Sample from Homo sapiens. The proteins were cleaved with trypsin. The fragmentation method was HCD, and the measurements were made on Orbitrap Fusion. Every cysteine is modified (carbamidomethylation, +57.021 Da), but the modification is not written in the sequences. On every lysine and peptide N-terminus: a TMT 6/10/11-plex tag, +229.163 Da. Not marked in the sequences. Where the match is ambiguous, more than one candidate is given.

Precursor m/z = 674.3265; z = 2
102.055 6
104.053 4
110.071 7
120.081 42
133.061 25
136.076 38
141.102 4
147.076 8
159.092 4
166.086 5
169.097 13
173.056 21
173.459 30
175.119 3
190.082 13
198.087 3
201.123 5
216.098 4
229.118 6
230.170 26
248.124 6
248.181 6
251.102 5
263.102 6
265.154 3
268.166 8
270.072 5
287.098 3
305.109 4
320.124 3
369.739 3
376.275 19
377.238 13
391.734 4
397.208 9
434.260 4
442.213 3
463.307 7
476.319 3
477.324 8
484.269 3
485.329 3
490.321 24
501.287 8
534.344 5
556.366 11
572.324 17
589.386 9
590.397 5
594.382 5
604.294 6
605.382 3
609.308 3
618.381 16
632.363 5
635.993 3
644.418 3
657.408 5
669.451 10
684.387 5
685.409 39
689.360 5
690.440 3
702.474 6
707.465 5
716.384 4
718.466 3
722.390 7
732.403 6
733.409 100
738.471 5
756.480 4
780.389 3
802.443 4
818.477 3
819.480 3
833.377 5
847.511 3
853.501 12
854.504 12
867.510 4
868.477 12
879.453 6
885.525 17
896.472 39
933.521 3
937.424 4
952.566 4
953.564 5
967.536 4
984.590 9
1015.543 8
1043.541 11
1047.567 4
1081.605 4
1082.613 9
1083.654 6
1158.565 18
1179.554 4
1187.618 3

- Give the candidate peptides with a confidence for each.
  1) FLQDYFDGN (99%)

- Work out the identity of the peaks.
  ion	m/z
b(4)	733.409
imm(F)	120.081
b(5)	896.472
imm(Y)	136.076
intact tag	230.170
y(1)	133.061
b(2)	490.321
y(2)-NH3	173.056
b(7)	1158.565
b(3)	618.381
y(2)	190.082
b(1)	377.238
a(5)	868.477
b(6)	1043.541
a(6)	1015.543
internal FD	263.102
y(3)	305.109
b(4)-NH3	716.384
y(3)-H2O	287.098
internal FDG	320.124

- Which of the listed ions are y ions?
  y1, y2 and y3.

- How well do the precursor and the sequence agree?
  The theoretical m/z is 674.3246, which gives an error of +2.9 ppm.

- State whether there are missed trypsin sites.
  No missed sites.

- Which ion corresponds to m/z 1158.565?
  The peak at m/z 1158.565 is b(7): the first 7 residues (FLQDYFD), charge 1+.